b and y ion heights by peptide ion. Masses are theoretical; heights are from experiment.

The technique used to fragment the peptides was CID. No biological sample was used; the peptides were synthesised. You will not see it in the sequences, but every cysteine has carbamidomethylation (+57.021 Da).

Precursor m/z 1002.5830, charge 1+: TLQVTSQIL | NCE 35
442.266   2 <b4>
543.314   4 <b5>
561.324   2 <y5>
630.346   4 <b6>
660.393   2 <y6>
758.404   23 <b7>
788.451   4 <y7>
871.488   100 <b8>

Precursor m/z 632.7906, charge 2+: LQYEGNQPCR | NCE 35
242.150   28 <b2>
335.150   2 <y2>
405.213   10 <b3>
432.202   83 <y3>
512.219   20 <y8^2+>
534.256   12 <b4>
560.261   13 <y4>
576.249   6 <y9^2+>
591.277   3 <b5>
674.304   6 <y5>
705.320   6 <b6>
731.325   34 <y6>
833.379   29 <b7>
860.368   30 <y7>
1023.431   100 <y8>
1090.462   4 <b9>

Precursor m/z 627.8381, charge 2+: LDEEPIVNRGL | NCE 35
229.118   10 <b2>
345.224   6 <y3>
358.161   8 <b3>
384.740   9 <y7^2+>
449.261   1 <y8^2+>
459.267   33 <y4>
487.203   44 <b4>
513.783   8 <y9^2+>
533.780   15 <b9^2+>
558.336   16 <y5>
562.291   84 <b10^2+>
571.296   14 <y10^2+>
584.256   8 <b5>
671.420   4 <y6>
697.340   8 <b6>
768.473   100 <y7>
796.409   16 <b7>
897.515   12 <y8>
1026.558   4 <y9>
1123.574   5 <b10>
1141.585   2 <y10>

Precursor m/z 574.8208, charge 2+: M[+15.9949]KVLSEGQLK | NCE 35
260.197   4 <y2>
276.138   25 <b2>
375.206   41 <b3>
445.277   17 <y4>
488.290   16 <b4>
501.768   3 <b9^2+>
661.352   42 <y6>
704.365   7 <b6>
774.436   100 <y7>
873.504   66 <y8>
889.445   6 <b8>
1001.599   2 <y9>
1002.529   9 <b9>

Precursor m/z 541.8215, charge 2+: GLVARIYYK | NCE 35
171.113   4 <b2>
249.163   2 <b5^2+>
270.181   5 <b3>
293.665   4 <y4^2+>
310.176   35 <y2>
341.218   1 <b4>
371.716   2 <y5^2+>
387.237   2 <b7^2+>
407.235   8 <y6^2+>
456.769   56 <y7^2+>
468.769   3 <b8^2+>
473.239   16 <y3>
497.319   15 <b5>
513.311   12 <y8^2+>
586.324   7 <y4>
610.404   21 <b6>
742.425   12 <y5>
773.467   100 <b7>
813.462   40 <y6>
912.530   27 <y7>
936.530   85 <b8>

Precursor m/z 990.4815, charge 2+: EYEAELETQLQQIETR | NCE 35
276.167   2 <y2>
293.113   2 <b2>
405.209   73 <y3>
422.156   4 <b3>
493.193   4 <b4>
518.293   53 <y4>
622.235   12 <b5>
623.325   4 <y10^2+>
646.352   88 <y5>
735.320   26 <b6>
774.410   98 <y6>
779.907   4 <y13^2+>
844.429   9 <y14^2+>
864.362   42 <b7>
887.495   91 <y7>
925.960   3 <y15^2+>
965.410   26 <b8>
1015.553   47 <y8>
1093.468   38 <b9>
1116.601   100 <y9>
1206.552   70 <b10>
1245.643   68 <y10>
1334.611   34 <b11>
1358.727   33 <y11>
1462.670   34 <b12>
1487.770   10 <y12>
1558.807   25 <y13>
1575.754   53 <b13>
1687.850   5 <y14>
1704.796   14 <b14>
1805.844   4 <b15>

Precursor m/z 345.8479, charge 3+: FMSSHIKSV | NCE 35
205.118   2 <y2>
279.116   9 <b2>
292.182   6 <y5^2+>
295.623   2 <b5^2+>
333.213   1 <y3>
335.698   2 <y6^2+>
379.214   100 <y7^2+>
444.734   42 <y8^2+>
446.297   4 <y4>
459.729   2 <b8^2+>

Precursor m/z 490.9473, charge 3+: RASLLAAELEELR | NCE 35
175.119   6 <y1>
271.176   1 <b5^2+>
273.648   1 <y4^2+>
288.203   13 <y2>
306.695   9 <b6^2+>
330.190   20 <y5^2+>
342.214   29 <b7^2+>
394.711   8 <y6^2+>
406.735   60 <b8^2+>
417.246   27 <y3>
428.262   5 <b4>
430.230   18 <y7^2+>
463.277   100 <b9^2+>
465.748   6 <y8^2+>
527.798   20 <b10^2+>
541.346   14 <b5>
546.288   79 <y4>
578.832   2 <y10^2+>
592.320   14 <b11^2+>
612.383   25 <b6>
622.348   2 <y11^2+>
648.862   26 <b12^2+>
659.372   39 <y5>
683.420   16 <b7>
788.415   15 <y6>
812.462   39 <b8>
859.452   4 <y7>
925.547   2 <b9>

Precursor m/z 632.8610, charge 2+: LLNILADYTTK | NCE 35
227.175   11 <b2>
248.160   4 <y2>
341.218   30 <b3>
349.208   11 <y3>
454.302   36 <b4>
512.271   53 <y4>
519.777   9 <y9^2+>
567.386   37 <b5>
576.319   7 <y10^2+>
627.298   15 <y5>
638.424   5 <b6>
698.336   97 <y6>
753.451   35 <b7>
811.420   100 <y7>
916.514   8 <b8>
924.504   23 <y8>
1017.562   6 <b9>
1038.547   72 <y9>
1118.609   4 <b10>
1151.631   3 <y10>

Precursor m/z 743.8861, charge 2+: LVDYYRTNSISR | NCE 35
262.151   1 <y2>
328.187   3 <b3>
462.267   1 <y4>
498.765   2 <y8^2+>
576.310   3 <y5>
580.296   100 <y9^2+>
637.810   6 <y10^2+>
677.358   11 <y6>
687.344   1 <y11^2+>
810.414   3 <b6>
1025.505   1 <b8>
1112.537   2 <b9>
1225.621   5 <b10>
1312.653   6 <b11>

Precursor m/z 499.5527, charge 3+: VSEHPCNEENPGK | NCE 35
187.108   3 <b2>
301.187   3 <y3>
355.650   1 <b6^2+>
412.671   2 <b7^2+>
415.230   4 <y4>
453.209   7 <b4>
477.193   6 <b8^2+>
522.724   19 <y9^2+>
541.714   3 <b9^2+>
544.273   8 <y5>
591.254   2 <y10^2+>
598.735   2 <b10^2+>
647.262   15 <b11^2+>
655.775   34 <y11^2+>
673.315   3 <y6>
699.291   100 <y12^2+>
787.358   2 <y7>
1044.442   3 <y9>

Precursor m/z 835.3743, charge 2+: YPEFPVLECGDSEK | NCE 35
261.123   3 <b2>
363.187   3 <y3>
390.166   7 <b3>
535.236   2 <y5>
537.234   11 <b4>
567.261   6 <y10^2+>
640.795   6 <y11^2+>
695.266   9 <y6>
705.316   1 <y12^2+>
733.356   5 <b6>
753.843   23 <y13^2+>
824.309   9 <y7>
846.440   2 <b7>
937.393   13 <y8>
975.482   5 <b8>
1036.462   4 <y9>
1133.514   100 <y10>
1135.513   2 <b9>
1280.583   19 <y11>
1307.561   5 <b11>
1409.625   8 <y12>
1523.636   2 <b13>